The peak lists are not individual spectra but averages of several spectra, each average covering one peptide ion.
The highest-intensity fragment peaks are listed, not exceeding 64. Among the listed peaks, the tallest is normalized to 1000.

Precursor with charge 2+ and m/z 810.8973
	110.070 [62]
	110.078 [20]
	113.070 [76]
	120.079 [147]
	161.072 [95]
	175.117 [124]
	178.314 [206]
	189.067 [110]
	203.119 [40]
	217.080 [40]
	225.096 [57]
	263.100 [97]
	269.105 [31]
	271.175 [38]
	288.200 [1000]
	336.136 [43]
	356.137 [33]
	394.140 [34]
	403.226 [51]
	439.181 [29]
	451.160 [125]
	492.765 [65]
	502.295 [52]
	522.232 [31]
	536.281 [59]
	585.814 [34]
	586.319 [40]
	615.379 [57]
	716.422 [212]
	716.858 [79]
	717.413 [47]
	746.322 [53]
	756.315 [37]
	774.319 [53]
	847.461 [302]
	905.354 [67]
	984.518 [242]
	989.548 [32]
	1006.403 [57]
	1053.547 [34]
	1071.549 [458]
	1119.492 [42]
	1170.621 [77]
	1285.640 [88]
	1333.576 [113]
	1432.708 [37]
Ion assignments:
y1	175.117
y2	288.200
y3	403.226
y4	502.295
y5	615.379
y6	716.422
y7	847.461
y8	984.518
y8^2+	492.765
y9	1071.549
y9^2+	536.281
y10	1170.621
y10^2+	585.814
y11	1285.640
y12	1432.708
y12^2+	716.858
b2	189.067
b3	336.136
b4	451.160
b7	774.319
b8	905.354
b9	1006.403
b10	1119.492
b12	1333.576
y2-NH3	271.175
y9-H2O	1053.547
b7-H2O	756.315
a2	161.072
a7	746.322
internal SH	225.096
internal FD	263.100
internal HM	269.105
internal SHM	356.137
internal MFD	394.140
H immonium	110.070
F immonium	120.079
y10^2+ iso1	586.319
First choice: GMFDVSHMTIVDLR (almost certain)
Modified residues: none
Theoretical neutral mass: 1619.7800 Da
Intensity explained: 89%
Bond coverage: 12 of 13
Species: Escherichia coli
Order not fixed by the main ion series: G1-M2

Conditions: Organism: Escherichia coli. MS2 fragmentation method: HCD.